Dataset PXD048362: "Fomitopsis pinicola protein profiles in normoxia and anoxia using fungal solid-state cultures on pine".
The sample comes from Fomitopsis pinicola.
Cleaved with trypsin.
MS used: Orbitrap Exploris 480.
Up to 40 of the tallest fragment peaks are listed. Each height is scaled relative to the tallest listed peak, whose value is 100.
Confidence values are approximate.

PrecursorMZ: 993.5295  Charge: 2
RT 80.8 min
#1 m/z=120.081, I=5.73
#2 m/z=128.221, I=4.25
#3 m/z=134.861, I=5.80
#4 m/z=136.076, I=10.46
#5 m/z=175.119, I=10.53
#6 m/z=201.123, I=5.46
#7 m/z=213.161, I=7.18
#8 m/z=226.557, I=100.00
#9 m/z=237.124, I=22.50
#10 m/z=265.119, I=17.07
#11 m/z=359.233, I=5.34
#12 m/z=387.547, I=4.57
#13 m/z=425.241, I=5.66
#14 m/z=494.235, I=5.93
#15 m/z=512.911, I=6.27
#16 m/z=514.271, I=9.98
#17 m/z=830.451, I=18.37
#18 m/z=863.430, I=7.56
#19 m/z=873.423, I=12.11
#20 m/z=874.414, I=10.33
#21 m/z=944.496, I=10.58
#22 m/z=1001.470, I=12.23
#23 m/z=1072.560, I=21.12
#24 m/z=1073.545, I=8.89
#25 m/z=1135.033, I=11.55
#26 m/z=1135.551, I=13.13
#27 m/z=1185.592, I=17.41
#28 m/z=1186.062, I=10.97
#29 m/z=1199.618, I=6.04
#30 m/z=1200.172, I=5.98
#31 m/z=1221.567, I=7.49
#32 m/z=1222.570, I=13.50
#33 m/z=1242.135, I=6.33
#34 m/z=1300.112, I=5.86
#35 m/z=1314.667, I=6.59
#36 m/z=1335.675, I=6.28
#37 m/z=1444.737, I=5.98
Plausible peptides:
1. VLLSEMQIQNPTAAMIAR, probable, 90%
PTMs: none | Precursor error: +0.3 ppm | Explained intensity: 17% | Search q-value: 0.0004 | Order not shown by the fragments: V1-L2, L3-E5, M6-I8, P11-A17
Fragment assignments: {"175.119": "y1 +R", "830.451": "y8", "944.496": "y9 +N", "1072.560": "y10 +Q", "1444.737": "y13 +MQI", "213.161": "b2 +VL"}